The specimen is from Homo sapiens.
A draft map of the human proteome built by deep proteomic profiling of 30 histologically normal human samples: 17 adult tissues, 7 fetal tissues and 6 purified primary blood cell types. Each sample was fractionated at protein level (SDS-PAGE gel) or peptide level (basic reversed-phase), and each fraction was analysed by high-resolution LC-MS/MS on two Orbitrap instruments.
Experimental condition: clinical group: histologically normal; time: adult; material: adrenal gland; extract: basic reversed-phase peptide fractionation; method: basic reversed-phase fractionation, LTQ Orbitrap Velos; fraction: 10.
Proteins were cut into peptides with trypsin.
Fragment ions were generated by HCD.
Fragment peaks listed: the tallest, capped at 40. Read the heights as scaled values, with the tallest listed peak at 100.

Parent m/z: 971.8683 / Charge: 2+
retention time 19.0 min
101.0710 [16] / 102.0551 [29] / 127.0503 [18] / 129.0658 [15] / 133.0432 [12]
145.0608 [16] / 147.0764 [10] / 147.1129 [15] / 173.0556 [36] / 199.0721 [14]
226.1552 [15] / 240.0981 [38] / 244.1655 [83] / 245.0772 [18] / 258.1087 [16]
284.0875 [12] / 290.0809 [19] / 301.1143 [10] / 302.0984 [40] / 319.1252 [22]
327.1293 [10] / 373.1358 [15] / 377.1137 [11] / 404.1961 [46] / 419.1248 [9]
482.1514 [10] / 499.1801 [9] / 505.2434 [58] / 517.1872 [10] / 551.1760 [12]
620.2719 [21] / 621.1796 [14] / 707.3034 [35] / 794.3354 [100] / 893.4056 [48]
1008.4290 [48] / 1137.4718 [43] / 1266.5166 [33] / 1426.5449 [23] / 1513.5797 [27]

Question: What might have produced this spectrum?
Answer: GDEQSC[Carbamidomethyl]EEDVSSDTC[Carbamidomethyl]PK
ID confidence: firm
Not ruled out: none found

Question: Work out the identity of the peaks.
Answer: 101.0710 = immonium Q | 102.0551 = immonium E | 133.0432 = immonium C(cam) | 145.0608 = a_2 | 147.1129 = y_1 | 173.0556 = b_2 | 226.1552 = y_2-H2O | 240.0981 = internal EQ-H2O | 244.1655 = y_2 | 245.0772 = internal DE | 258.1087 = internal EQ | 284.0875 = b_3-H2O | 290.0809 = internal C[Carbamidomethyl]E | 302.0984 = b_3 | 373.1358 = internal DEQ | 377.1137 = internal SC[Carbamidomethyl]E | 404.1961 = y_3 | 419.1248 = internal C[Carbamidomethyl]EE | 499.1801 = b_5-H2O | 505.2434 = y_4 | 517.1872 = b_5 | 620.2719 = y_5 | 707.3034 = y_6 | 794.3354 = y_7 | 893.4056 = y_8 | 1008.4290 = y_9 | 1137.4718 = y_10 | 1266.5166 = y_11 | 1426.5449 = y_12 | 1513.5797 = y_13

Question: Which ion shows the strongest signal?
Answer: You are looking at y_7 at m/z 794.3354, which corresponds to the last 7 residues (SSDTCPK), charge 1+.

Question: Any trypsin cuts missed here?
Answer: Count: 0.

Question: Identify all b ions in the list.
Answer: b2, b3 and b5.